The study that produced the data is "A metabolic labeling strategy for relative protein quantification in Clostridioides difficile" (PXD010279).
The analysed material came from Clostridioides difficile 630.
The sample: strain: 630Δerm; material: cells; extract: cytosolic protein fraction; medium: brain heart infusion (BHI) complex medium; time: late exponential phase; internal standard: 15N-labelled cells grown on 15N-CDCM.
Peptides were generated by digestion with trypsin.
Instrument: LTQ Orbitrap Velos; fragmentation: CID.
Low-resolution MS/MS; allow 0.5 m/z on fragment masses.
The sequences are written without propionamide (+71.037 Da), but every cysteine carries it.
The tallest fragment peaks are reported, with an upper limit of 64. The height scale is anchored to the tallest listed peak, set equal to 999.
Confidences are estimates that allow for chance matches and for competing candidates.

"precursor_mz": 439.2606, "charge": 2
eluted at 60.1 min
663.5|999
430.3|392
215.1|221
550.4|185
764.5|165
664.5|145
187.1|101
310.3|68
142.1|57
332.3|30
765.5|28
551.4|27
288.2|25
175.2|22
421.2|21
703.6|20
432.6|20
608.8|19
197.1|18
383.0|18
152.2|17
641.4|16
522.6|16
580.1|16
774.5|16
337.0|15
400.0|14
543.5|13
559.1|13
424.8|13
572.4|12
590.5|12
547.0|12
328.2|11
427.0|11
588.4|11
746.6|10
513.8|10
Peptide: ITLDFIR
Reliability: high, 99%
Modified residues: none
Calculated mass: 876.5069 Da
Mass error: -0.3 ppm
Share of listed intensity explained: 86%
Bonds covered: 5 of 6
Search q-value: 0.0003
Organism: Clostridioides difficile
Neutral mass: 876.507 Da
Residues whose order the peaks leave open: D4-F5
Ion assignments:
663.5|999 <y(5)+>
430.3|392 <prec-H2O++>
215.1|221 <b(2)+>
550.4|185 <y(4)+>
764.5|165 <y(6)+>
664.5|145 <y(5)+ iso1>
187.1|101 <a(2)+>
310.3|68 <b(3)-H2O+>
142.1|57 <?>
332.3|30 <y(5)++>
765.5|28 <y(6)+ iso1>
551.4|27 <y(4)+ iso1>
288.2|25 <y(2)+>
175.2|22 <y(1)+>
421.2|21 <?>
703.6|20 <b(6)+>
432.6|20 <?>
608.8|19 <?>
197.1|18 <?>
383.0|18 <?>
152.2|17 <?>
641.4|16 <?>
522.6|16 <?>
580.1|16 <?>
774.5|16 <?>
337.0|15 <?>
400.0|14 <?>
543.5|13 <?>
559.1|13 <?>
424.8|13 <?>
572.4|12 <?>
590.5|12 <?>
547.0|12 <?>
328.2|11 <?>
427.0|11 <?>
588.4|11 <?>
746.6|10 <?>
513.8|10 <?>